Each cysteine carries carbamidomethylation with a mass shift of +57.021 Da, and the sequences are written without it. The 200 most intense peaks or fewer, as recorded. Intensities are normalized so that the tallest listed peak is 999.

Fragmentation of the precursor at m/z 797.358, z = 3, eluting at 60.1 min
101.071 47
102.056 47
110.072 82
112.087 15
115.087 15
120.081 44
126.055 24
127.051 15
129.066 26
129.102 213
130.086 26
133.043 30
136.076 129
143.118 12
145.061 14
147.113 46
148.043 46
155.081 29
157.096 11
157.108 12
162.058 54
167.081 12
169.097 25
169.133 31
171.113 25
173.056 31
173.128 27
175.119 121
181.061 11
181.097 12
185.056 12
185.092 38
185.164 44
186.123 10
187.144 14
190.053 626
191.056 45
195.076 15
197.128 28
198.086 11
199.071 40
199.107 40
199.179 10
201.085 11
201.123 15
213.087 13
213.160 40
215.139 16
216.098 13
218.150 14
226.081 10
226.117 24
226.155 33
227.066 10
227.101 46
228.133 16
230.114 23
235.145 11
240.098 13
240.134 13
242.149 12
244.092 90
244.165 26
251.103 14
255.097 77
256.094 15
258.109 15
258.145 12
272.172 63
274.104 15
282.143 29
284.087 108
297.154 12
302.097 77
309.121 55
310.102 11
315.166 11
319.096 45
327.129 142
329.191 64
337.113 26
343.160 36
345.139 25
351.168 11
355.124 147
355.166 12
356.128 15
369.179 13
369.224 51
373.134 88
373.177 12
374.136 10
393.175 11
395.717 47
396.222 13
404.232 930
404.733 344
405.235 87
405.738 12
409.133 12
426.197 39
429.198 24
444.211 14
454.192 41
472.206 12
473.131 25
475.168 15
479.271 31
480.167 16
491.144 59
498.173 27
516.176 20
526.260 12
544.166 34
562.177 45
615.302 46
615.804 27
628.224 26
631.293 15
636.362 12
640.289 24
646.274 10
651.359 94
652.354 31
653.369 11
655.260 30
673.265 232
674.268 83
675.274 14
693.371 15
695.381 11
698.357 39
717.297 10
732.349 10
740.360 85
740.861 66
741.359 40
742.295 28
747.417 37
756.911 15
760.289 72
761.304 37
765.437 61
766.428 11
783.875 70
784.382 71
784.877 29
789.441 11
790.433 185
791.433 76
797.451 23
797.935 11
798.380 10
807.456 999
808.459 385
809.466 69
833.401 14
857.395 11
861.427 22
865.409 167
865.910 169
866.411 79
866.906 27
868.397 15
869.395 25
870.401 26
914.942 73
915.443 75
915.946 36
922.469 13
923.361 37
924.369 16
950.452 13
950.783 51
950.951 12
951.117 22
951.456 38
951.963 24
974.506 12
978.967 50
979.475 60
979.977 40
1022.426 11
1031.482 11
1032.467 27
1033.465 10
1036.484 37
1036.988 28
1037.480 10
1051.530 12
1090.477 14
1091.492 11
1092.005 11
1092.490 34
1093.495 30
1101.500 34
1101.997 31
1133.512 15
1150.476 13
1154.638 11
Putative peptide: (carb)-M(ox)ENGAVYSPTTEEDPGPARGPR - 90%
Modifications: carbamylation on the N-terminus and oxidation on M1 | Monoisotopic mass: 2389.0605 Da | Share of listed intensity explained: 55% | Cleavages seen: 11 of 21 | Organism: Homo sapiens
What each peak is: y8 807.456, y8++ 404.232, y8 iso1 808.459, y8++ iso1 404.733, internal PTTEED 673.265, y8-NH3 790.433, y16++ iso1 865.910, y16++ 865.409, imm(Y) 136.076, y1 175.119, internal EN 244.092, y8++ iso2 405.235, y14++ 740.360, internal PTTEED iso1 674.268, y16++ iso2 866.411, y8-NH3 iso1 791.433, y17++ iso1 915.443, y17++ 914.942, y15++ iso1 784.382, y15++ 783.875, y8 iso2 809.466, y14++ iso1 740.861, y3 329.191, y2 272.172, y19++ iso1 979.475, y19++ 978.967, y8-NH3++ 395.717, imm(E) 102.056, internal GA-CO 101.071, y19++ iso2 979.977, internal PT 199.107, y14++ iso2 741.359, internal SP 185.092, y17++ iso2 915.946, internal PGPAR 479.271, internal PG 155.081, y15++ iso2 784.877, y16++ iso3 866.906, internal GA 129.066, internal PA 169.097, internal AV 171.113, internal PTTE 429.198, internal GPA 226.117, internal GAV 228.133, imm(R-NH3) 112.087, b2-CH4SO 256.094, internal TEED 475.168, y7-NH3 693.371, internal PTTEED iso2 675.274, internal YS 251.103, y8-NH3++ iso1 396.222, internal EN-CO 216.098, y18++ 950.452, internal DP 213.087, internal PT-H2O 181.097, internal AV-CO 143.118, y18++ iso1 950.951, y6-NH3 636.362, internal SP-H2O 167.081, y8++ iso3 405.738, y1-H2O 157.108, y10 1051.530, internal SP-CO 157.096, internal EN-H2O 226.081

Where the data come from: Source organism: Homo sapiens. Proteins were digested with trypsin. Fragmentation was carried out by HCD.